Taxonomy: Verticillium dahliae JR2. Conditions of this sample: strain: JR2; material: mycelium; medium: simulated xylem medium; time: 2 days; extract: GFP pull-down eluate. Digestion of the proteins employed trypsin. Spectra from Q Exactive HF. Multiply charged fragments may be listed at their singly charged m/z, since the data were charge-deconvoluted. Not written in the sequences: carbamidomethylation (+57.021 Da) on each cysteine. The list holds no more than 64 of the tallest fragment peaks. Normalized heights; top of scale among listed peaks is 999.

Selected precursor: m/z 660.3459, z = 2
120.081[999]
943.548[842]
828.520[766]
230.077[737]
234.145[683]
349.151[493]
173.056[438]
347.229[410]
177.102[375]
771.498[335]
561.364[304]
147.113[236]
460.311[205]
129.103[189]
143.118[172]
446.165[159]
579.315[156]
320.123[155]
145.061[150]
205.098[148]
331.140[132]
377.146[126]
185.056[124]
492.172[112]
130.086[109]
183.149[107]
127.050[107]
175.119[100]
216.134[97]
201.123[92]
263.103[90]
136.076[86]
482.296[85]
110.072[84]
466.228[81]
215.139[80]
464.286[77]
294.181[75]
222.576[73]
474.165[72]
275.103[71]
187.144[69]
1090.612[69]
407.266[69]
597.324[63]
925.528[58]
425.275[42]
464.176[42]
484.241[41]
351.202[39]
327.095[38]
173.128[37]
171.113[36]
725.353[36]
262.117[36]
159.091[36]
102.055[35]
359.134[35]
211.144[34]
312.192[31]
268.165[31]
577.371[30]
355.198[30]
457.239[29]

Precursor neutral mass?
Take the m/z, subtract 1.00728, multiply what remains by 2, and you get 1318.677 Da.

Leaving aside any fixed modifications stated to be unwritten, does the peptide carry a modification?
Reportable modification: yes; deamidation on N1.

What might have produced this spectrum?
N(deam)GGFDGPITIISK
P(correct): 99%

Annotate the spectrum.
120.081 = Imm-F, 129.103 = y1-H2O, 130.086 = y1-NH3, 145.061 = a2, 147.113 = y1, 173.056 = b2, 173.128 = int(IS-CO), 177.102 = int(GF-CO), 183.149 = int(PI-CO), 187.144 = int(IT-CO), 201.123 = int(IS), 205.098 = int(GF), 211.144 = int(PI), 215.139 = int(IT), 216.134 = y2-H2O, 230.077 = b3, 234.145 = y2, 262.117 = int(GGF), 263.103 = int(FD), 268.165 = int(GPI), 294.181 = int(PIT-H2O), 312.192 = int(PIT), 320.123 = int(GFD), 347.229 = y3, 349.151 = a4, 359.134 = b4-H2O, 377.146 = b4, 425.275 = int(PITI), 460.311 = y4, 464.176 = a5, 474.165 = b5-H2O, 492.172 = b5, 561.364 = y5, 771.498 = y7, 828.520 = y8, 925.528 = y9-H2O, 943.548 = y9, 1090.612 = y10